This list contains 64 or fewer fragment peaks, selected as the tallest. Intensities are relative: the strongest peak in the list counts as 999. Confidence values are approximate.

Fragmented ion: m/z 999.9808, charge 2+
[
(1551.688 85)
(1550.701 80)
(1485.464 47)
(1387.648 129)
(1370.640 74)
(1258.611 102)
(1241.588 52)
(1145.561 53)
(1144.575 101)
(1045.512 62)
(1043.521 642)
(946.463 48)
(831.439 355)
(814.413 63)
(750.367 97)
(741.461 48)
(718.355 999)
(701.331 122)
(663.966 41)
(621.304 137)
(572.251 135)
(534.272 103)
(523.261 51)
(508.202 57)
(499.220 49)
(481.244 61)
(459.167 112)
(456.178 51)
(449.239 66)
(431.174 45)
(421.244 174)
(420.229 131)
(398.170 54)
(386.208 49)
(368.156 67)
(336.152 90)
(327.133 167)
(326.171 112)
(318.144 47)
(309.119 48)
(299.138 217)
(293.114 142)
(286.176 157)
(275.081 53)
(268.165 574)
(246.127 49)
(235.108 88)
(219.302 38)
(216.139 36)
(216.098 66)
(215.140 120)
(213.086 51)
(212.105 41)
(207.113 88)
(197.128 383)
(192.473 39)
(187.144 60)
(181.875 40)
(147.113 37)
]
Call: LTAYYENTPDLPSNC[Carbamidomethyl]IK
How sure: firm
Precursor error: +3.3 ppm
Share of listed intensity explained: 84%
Cleavages seen: 14 of 16
Source protein: Heat shock protein 110 (PF3D7_0708800, Q8IC01)
Position in protein: 473-489
Organism: Plasmodium falciparum
Measured neutral mass: 1997.947 Da
Peak labels: 147.113 [y1] | 420.229 [y3] | 534.272 [y4] | 621.304 [y5] | 718.355 [y6] | 831.439 [y7] | 946.463 [y8] | 1043.521 [y9] | 1144.575 [y10] | 1258.611 [y11] | 1387.648 [y12] | 1550.701 [y13] | 215.140 [b2] | 286.176 [b3] | 449.239 [b4] | 701.331 [y6-NH3] | 814.413 [y7-NH3] | 1241.588 [y11-NH3] | 1370.640 [y12-NH3] | 197.128 [b2-H2O] | 268.165 [b3-H2O] | 187.144 [a2] | 421.244 [a4] | 207.113 [int. AY-CO] | 213.086 [int. PD] | 216.098 [int. NT] | 235.108 [int. AY] | 275.081 [int. NC[Carbamidomethyl]] | 293.114 [int. YE] | 299.138 [int. PSN] | 326.171 [int. PDL] | 327.133 [int. YY] | 398.170 [int. AYY] | 456.178 [int. YYE] | 459.167 [int. PSNC[Carbamidomethyl]] | 499.220 [int. TAYY] | 508.202 [int. YENT] | 572.251 [int. PSNC[Carbamidomethyl]I]

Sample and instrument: The sample derives from Plasmodium falciparum 3D7. Experimental condition: material: parasite lysate (asexual erythrocytic stages); genotype: GFP-expressing control; treatment: GFP-Trap immunoprecipitation; time: asynchronous culture; medium: RPMI 1640-albumax with human erythrocytes; extract: GFP-Trap eluate, in-gel tryptic digest. Enzyme used for proteolysis: trypsin. Tandem mass spectra were obtained on Q Exactive HF by means of HCD fragmentation.